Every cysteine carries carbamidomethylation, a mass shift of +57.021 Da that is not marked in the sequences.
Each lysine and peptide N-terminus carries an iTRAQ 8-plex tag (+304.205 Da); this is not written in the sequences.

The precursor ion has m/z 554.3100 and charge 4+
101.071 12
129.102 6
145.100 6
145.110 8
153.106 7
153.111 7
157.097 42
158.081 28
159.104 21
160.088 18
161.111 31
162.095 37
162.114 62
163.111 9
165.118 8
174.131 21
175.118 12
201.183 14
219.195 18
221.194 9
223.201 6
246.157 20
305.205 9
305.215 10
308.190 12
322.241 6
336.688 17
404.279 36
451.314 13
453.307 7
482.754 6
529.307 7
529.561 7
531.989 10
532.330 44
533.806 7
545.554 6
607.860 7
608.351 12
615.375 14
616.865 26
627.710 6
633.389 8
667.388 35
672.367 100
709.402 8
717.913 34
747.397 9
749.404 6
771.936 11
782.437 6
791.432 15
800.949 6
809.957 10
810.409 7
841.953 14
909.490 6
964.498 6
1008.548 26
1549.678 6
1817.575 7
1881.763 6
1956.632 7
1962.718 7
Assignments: 672.367 -> y6 | 532.330 -> b2 | 404.279 -> b1 | 667.388 -> y9^2 | 717.913 -> y10^2 | 616.865 -> y8^2 | 246.157 -> y2 | 336.688 -> y6^2 | 791.432 -> y11^2 | 841.953 -> y12^2 | 615.375 -> b3-18 | 101.071 -> imm(Q) | 175.118 -> y1 | 608.351 -> y8-17^2 | 771.936 -> b8^2 | 305.215 -> whole tag | 809.957 -> y12-64^2 | 633.389 -> b3 | 709.402 -> y10-17^2 | 607.860 -> y8-18^2 | 964.498 -> b6-18 | 782.437 -> y11-18^2
ID: VQTM[Oxidation]TTQKPSLEAR - 99%
Molecular formula: C80[13C]14H164N26[15N]2O30S | Precursor error: -8.6 ppm | Explained intensity: 46% | Bonds covered: 9 of 13 | Order not fixed by the main ion series: Q7-K8, P9-E12

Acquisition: Species: Phaeodactylum tricornutum. Recorded for this sample: material: cells; fraction: fraction 4. Instrument of acquisition: LTQ Orbitrap Velos.